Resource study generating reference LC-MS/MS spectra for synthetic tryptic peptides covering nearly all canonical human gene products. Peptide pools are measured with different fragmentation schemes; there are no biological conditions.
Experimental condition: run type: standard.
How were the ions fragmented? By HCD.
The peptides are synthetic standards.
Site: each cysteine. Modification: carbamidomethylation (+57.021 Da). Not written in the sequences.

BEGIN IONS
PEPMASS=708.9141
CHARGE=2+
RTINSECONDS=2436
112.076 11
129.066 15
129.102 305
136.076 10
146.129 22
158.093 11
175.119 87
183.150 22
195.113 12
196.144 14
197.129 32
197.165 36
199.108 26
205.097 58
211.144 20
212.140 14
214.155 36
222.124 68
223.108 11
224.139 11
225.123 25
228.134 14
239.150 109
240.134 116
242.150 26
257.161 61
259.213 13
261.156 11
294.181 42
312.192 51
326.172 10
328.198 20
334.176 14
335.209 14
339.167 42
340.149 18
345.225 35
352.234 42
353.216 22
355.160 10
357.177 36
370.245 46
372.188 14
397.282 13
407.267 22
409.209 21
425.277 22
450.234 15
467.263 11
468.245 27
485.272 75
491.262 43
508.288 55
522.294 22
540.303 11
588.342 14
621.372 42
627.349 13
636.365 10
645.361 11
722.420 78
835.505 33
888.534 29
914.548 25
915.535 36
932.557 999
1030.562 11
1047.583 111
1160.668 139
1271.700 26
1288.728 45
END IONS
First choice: KQLDPLTIYGIR
Reliability: 0.99
Competing matches: none in contention
Elemental formula: C65H109N17O18
Theoretical neutral mass: 1415.8136 Da
Share of listed intensity explained: 73%
Fragment assignments:
ion	m/z
imm. Y	136.08
y1-NH3	158.09
y1	175.12
internal PL-CO	183.15
internal PL	211.14
internal QL-CO	214.16
b2-H2O	239.15
b2-NH3	240.13
internal QL	242.15
b2	257.16
internal PLT-H2O	294.18
internal PLT	312.19
internal LDP	326.17
y3-NH3	328.20
internal IYG	334.18
y3	345.23
b3-H2O	352.23
b3-NH3	353.22
internal QLD	357.18
b3	370.25
internal PLTI	425.28
b4-H2O	467.26
b4-NH3	468.25
b4	485.27
y4-NH3	491.26
y4	508.29
internal PLTIY	588.34
y5	621.37
internal PLTIYG	645.36
y6	722.42
y7	835.51
y8-H2O	914.55
y8-NH3	915.54
y8	932.56
y9-NH3	1030.56
y9	1047.58
y10	1160.67
y11-NH3	1271.70
y11	1288.73